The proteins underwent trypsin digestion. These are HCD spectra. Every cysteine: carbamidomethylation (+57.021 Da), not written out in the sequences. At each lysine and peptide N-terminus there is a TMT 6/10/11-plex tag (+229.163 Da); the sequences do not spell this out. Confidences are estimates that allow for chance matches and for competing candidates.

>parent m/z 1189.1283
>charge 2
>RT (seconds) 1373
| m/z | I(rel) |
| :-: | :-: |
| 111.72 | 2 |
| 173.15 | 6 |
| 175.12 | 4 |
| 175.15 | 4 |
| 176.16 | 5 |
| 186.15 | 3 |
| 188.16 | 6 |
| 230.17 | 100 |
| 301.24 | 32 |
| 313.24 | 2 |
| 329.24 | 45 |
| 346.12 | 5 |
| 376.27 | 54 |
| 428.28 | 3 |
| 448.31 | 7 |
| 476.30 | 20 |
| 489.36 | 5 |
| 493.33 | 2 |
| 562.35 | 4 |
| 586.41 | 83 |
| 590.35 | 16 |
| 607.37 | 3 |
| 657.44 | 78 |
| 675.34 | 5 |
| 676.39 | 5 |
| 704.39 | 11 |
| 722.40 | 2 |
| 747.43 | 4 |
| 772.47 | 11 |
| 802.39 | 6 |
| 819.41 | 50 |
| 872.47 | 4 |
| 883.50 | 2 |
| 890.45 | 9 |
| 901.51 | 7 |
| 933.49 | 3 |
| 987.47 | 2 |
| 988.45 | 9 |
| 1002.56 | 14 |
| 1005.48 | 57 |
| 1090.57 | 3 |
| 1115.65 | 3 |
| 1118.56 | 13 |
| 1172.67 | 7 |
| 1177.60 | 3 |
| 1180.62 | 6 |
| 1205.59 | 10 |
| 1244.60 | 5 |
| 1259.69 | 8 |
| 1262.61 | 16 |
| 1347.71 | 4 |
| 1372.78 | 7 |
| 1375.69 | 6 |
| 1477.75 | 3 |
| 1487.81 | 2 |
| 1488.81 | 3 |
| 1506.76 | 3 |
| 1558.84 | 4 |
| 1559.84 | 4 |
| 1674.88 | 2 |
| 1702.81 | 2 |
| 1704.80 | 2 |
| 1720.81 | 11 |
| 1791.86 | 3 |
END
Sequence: VFNNDADLSGITEDAPLK
Match confidence: confident, 99%
Precursor mass error: -6.6 ppm | Bonds covered: 17 of 17 | Measured neutral mass: 2376.242 Da | Order not shown by the fragments: none
Peak annotations:
- whole tag, 230.17
- y3, 586.41
- y4, 657.44
- b7, 1005.48
- y1, 376.27
- b5, 819.41
- b1, 329.24
- a1, 301.24
- b2, 476.30
- b3, 590.35
- b10, 1262.61
- y7, 1002.56
- b8, 1118.56
- y5, 772.47
- b14, 1720.81
- b4, 704.39
- b9, 1205.59
- b6, 890.45
- b7-NH3, 988.45
- y10, 1259.69
- y11, 1372.78
- a2, 448.31
- y9, 1172.67
- y6, 901.51
- prec-NH3 2+, 1180.62
- b11, 1375.69
- b5-NH3, 802.39
- b10-H2O, 1244.60
- a4, 676.39
- y2, 489.36
- int(TED), 346.12
- y13 iso1, 1559.84
- a3, 562.35
- y13, 1558.84
- a11, 1347.71
- a8, 1090.57
- b15, 1791.86
- y12 iso1, 1488.81
- y8, 1115.65
- a9, 1177.60
- b14-H2O, 1702.81
- y12, 1487.81
- y6-H2O, 883.50
- b7-H2O, 987.47